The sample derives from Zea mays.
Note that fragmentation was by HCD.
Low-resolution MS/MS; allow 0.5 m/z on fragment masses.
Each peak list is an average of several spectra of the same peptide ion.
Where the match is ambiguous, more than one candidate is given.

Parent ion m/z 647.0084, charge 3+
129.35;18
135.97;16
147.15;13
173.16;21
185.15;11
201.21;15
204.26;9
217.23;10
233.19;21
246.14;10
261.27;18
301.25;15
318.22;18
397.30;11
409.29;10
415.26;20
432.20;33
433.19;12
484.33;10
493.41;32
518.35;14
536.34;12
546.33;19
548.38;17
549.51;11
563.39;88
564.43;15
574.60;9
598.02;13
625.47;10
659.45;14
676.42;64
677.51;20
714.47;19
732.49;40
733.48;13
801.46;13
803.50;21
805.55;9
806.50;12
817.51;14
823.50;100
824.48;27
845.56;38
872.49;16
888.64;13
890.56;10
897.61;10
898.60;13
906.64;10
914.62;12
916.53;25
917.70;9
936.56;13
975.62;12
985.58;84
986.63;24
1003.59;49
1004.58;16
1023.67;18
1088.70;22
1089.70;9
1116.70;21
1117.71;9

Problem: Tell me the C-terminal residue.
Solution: K, lysine.

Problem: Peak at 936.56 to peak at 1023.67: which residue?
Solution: The step is 87.11; serine (S) has residue mass 87.03 and matches it.

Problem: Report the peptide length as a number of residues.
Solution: Its length is 17 residues.

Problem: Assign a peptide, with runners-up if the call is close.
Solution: IYRDPSLASIFLMNNGK, probability 99%

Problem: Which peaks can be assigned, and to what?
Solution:
y1: 147.15
y2: 204.26
y3-NH3: 301.25
y3: 318.22
y4-NH3 or b3-H2O: 415.26
y4: 432.20
y4 isotope: 433.19
b9-H2O^2+: 493.41
y5-NH3: 546.33
b4: 548.38
y5: 563.39
y5 isotope: 564.43
y6: 676.42
y6 isotope: 677.51
b6-H2O: 714.47
b6: 732.49
b6 isotope: 733.48
y7-NH3: 806.50
a7: 817.51
y7: 823.50
y7 isotope: 824.48
b7: 845.56
b8-H2O: 898.60
b8: 916.53
b8 isotope: 917.70
y8: 936.56
b9-H2O: 985.58
b9-H2O isotope: 986.63
b9: 1003.59
b9 isotope: 1004.58
y9: 1023.67
b10: 1116.70
b10 isotope: 1117.71